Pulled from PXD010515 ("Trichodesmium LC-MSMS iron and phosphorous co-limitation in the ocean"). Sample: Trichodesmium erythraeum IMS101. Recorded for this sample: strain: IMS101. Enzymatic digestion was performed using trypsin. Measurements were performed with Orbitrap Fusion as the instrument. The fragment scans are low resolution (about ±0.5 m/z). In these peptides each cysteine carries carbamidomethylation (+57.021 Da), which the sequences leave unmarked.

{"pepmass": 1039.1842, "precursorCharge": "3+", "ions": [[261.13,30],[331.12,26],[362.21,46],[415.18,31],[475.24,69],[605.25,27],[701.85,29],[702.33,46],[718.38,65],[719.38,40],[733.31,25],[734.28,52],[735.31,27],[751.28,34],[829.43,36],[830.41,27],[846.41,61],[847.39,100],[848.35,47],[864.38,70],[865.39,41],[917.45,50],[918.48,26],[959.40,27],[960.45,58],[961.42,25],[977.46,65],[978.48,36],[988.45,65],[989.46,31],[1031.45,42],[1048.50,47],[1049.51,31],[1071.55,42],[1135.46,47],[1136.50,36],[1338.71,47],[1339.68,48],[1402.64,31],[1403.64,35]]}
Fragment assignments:
261.13: y2
362.21: y3
475.24: y4
331.12: y6 2+
718.38: y7
846.41: y8
917.45: y9
988.45: y10
1402.64: y14
702.33: y14 2+
751.28: b6
864.38: b7
977.46: b8
1048.50: b9
605.25: b5-NH3
733.31: b6-H2O
734.28: b6-NH3
847.39: b7-NH3
959.40: b8-H2O
960.45: b8-NH3
1031.45: b9-NH3
719.38: y7 iso1
735.31: b6-NH3 iso1
848.35: b7-NH3 iso1
865.39: b7 iso1
918.48: y9 iso1
961.42: b8-NH3 iso1
978.48: b8 iso1
989.46: y10 iso1
1049.51: b9 iso1
Suggested sequence: QQDHLELIASENFTSPAVM(ox)AAQGSVLTNK (prob. 0.99)
Modifications: oxidation on M19; Molecular formula: C133H215N37O47S; Monoisotopic mass: 3114.5292 Da; Mass error: +0.5 ppm; Bonds covered: 13 of 28; From protein: Serine hydroxymethyltransferase (glyA, Q111H1); Order taken from the database: Q1-E6, S10-S15, P16-M19, S24-V25, N28-K29